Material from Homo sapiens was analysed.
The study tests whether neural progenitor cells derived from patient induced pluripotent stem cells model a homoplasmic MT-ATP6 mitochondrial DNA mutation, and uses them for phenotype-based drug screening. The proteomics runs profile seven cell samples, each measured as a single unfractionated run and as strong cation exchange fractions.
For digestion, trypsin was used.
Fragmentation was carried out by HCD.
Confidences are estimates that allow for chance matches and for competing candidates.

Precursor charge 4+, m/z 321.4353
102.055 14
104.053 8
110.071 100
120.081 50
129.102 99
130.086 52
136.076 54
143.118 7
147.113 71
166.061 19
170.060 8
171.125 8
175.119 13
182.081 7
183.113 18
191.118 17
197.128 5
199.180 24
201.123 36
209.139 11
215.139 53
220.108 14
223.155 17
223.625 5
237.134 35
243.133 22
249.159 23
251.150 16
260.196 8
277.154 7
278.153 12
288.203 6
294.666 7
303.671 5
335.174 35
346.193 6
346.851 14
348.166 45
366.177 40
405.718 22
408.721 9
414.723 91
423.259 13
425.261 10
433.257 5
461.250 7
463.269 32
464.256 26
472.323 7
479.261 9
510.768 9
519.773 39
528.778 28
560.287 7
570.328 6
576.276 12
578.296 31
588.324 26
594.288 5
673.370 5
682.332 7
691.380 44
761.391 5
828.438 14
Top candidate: ILEVHIDKGMK
P(correct): 99%
PTMs: none; Chemical formula: C57H99N15O16S; Theoretical neutral mass: 1281.7115 Da; Mass error: +0.5 ppm; Intensity explained: 69%; Measured neutral mass: 1281.712 Da; Order not fixed by the main ion series: none
Annotation:
147.113 → y1
278.153 → y2
335.174 → y3
463.269 → y4
578.296 → y5
691.380 → y6
346.193 → y6²⁺
828.438 → y7
414.723 → y7²⁺
464.256 → y8²⁺
528.778 → y9²⁺
129.102 → y1-H2O
130.086 → y1-NH3
223.625 → y4-NH3²⁺
560.287 → y5-H2O
673.370 → y6-H2O
405.718 → y7-H2O²⁺
519.773 → y9-H2O²⁺
199.180 → a2
209.139 → int. VH-CO
215.139 → int. LE-CO
223.155 → int. HI-CO
237.134 → int. VH
243.133 → int. LE
251.150 → int. HI
348.166 → int. EVH-H2O
366.177 → int. EVH
479.261 → int. LEVH
102.055 → imm(E)
104.053 → imm(M)
110.071 → imm(H)